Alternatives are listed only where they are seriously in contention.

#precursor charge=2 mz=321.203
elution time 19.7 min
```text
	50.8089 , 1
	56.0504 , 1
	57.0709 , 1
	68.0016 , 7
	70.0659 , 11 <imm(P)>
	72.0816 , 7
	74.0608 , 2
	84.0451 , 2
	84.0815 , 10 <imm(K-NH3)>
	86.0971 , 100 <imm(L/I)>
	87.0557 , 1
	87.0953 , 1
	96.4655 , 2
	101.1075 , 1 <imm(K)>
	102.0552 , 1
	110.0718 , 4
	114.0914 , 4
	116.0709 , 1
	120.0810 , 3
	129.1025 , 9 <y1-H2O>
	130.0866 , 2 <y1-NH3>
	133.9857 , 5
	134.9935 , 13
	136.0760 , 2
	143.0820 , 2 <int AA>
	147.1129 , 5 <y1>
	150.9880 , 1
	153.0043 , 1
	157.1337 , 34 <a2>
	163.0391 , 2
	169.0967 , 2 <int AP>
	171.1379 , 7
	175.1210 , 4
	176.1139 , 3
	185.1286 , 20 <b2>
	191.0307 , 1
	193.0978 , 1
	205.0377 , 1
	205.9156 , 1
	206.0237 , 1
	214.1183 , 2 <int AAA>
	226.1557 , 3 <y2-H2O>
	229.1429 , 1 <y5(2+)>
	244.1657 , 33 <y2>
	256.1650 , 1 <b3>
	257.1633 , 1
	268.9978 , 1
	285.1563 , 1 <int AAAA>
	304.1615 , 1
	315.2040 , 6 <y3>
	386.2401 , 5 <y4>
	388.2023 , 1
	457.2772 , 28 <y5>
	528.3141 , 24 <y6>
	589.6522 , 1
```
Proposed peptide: LAAAAPK - high
Chemical formula: C29H52N8O8 | Matched intensity: 77% | Bond coverage: 6 of 6 | Protein: eEF-1B gamma (WBGene00099931, A0A2A6CSP6) | Position in protein: 208-214 | Residues whose order the peaks leave open: none

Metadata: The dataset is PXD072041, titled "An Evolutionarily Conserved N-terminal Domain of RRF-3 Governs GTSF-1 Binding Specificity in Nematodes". Species in the dataset: Caenorhabditis briggsae and Pristionchus pacificus. Sample details: material: whole animals (gravid adults); genotype: wild type; treatment: IgG control (rabbit IgG); time: adult; extract: immunoprecipitation. The proteins underwent trypsin digestion. MS instrument: Q Exactive Plus | fragmentation: HCD.